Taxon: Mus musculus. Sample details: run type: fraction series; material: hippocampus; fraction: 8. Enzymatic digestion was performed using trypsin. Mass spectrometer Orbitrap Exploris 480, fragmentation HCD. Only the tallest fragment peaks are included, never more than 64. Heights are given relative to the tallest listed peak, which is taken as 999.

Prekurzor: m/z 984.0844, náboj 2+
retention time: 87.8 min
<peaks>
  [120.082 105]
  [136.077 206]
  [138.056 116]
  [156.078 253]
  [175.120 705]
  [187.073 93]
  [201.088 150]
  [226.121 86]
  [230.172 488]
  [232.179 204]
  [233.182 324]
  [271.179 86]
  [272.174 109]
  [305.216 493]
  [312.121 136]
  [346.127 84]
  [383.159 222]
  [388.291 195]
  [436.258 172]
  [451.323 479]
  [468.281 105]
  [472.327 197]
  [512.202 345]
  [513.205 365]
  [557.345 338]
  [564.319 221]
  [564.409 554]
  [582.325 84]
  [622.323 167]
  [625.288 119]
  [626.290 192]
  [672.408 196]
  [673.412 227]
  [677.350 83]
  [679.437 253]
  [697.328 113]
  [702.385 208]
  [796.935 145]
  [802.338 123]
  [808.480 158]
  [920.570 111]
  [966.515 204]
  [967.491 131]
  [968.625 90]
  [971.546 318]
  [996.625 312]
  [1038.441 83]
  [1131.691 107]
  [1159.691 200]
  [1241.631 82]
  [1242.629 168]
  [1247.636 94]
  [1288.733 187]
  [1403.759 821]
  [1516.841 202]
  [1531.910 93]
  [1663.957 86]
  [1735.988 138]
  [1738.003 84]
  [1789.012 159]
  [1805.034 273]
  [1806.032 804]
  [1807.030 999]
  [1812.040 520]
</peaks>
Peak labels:
136.08 imm Y
305.22 tag ion
436.26 b_1
451.32 y_1
564.32 b_2
564.41 y_2
679.44 y_3
702.39 b_6^2
808.48 y_4
968.63 a_3
971.55 y_5
996.63 b_3
1131.69 a_4
1159.69 b_4
1288.73 b_5
1403.76 b_6
1516.84 b_7
1531.91 y_7
Call: (tmtpro)-MQK(tmtpro)YEDIK(tmtpro)
Reliability: very strong
Molecular formula: C70[13C]21H150N14[15N]6O24S; Calculated mass: 1966.1379 Da; Error: +8.3 ppm; Matched intensity: 33%; Bond coverage: 7 of 7; Species: Mus musculus